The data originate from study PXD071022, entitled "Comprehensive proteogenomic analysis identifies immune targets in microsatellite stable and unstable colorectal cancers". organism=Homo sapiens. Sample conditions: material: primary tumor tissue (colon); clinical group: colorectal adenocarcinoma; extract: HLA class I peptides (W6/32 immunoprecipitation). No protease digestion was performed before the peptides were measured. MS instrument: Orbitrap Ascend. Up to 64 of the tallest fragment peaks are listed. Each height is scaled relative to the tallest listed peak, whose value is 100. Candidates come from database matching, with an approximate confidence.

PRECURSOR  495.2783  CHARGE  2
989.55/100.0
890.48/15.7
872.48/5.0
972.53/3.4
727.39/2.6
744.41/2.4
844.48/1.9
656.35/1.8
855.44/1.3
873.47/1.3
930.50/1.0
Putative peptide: RRSSSVAQV, probability 90%
Modified residues: none; Molecular formula: C39H72N16O14; Precursor mass error: +0.7 ppm; Explained intensity: 84%; Bond coverage: 2 of 8; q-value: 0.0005; Source protein: Ubiquitin D (UBD, O15205); Observed mass: 988.542 Da; Order taken from the database: R1-A7
Assigned peaks: 656.35 [b6-NH3] | 727.39 [b7-NH3] | 744.41 [b7] | 844.48 [a8] | 855.44 [b8-NH3] | 872.48 [b8] | 989.55 [precursor]